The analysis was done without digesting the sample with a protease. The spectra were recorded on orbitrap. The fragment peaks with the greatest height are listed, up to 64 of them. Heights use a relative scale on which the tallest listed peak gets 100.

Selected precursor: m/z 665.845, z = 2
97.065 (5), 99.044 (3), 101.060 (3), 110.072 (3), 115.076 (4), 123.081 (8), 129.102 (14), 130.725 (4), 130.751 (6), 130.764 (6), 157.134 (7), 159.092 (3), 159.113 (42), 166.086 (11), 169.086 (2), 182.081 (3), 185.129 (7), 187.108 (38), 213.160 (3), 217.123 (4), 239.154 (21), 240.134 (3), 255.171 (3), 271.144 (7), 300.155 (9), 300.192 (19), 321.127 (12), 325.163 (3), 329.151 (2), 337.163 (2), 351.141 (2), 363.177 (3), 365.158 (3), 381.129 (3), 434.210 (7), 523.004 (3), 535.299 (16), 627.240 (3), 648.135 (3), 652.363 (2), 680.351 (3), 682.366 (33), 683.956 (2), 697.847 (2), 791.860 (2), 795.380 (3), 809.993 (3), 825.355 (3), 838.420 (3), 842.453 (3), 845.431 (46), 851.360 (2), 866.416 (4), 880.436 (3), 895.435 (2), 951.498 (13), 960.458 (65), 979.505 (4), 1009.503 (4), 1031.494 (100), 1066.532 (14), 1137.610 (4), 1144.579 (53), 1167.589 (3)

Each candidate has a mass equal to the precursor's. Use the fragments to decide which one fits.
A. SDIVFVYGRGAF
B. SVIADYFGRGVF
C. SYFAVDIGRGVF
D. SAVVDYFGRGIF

Answer: B
For the b and y ions, the match counts are 1 for A, 11 for B, 4 for C and 1 for D.

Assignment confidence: high, 99%
Assigned peaks: 157.134 int(IA-CO), 159.113 a(2), 166.086 y(1), 185.129 int(IA), 187.108 b(2), 213.160 int(VI), 300.155 int(IAD), 300.192 b(3), 535.299 y(5), 682.366 y(6), 845.431 y(7), 960.458 y(8), 1009.503 b(9), 1031.494 y(9), 1066.532 b(10), 1144.579 y(10)